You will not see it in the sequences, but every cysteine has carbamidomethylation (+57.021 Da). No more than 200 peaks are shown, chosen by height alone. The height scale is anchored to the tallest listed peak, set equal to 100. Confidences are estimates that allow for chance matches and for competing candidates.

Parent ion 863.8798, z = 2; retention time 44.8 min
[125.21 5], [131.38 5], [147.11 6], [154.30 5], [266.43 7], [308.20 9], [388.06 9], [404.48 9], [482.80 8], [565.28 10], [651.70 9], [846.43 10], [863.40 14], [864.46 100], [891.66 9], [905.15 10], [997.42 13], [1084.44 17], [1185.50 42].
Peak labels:
147.11,y_1
565.28,y_5
997.42,y_9
1084.44,y_10
1185.50,y_11
Best candidate: LDNAQTSGMEDTSETK, probable, 90%
PTMs: none
Precursor error: +5.0 ppm
Cleavages seen: 5 of 15
Observed mass: 1725.745 Da

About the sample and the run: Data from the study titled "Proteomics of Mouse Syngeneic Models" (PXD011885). In terms of species, the sample is from Mus musculus. Experimental condition: strain: CT26; tumor type: colorectal cancer; extract: membrane-enriched fraction. Digestion enzyme: trypsin. Which instrument and fragmentation? Q Exactive and HCD.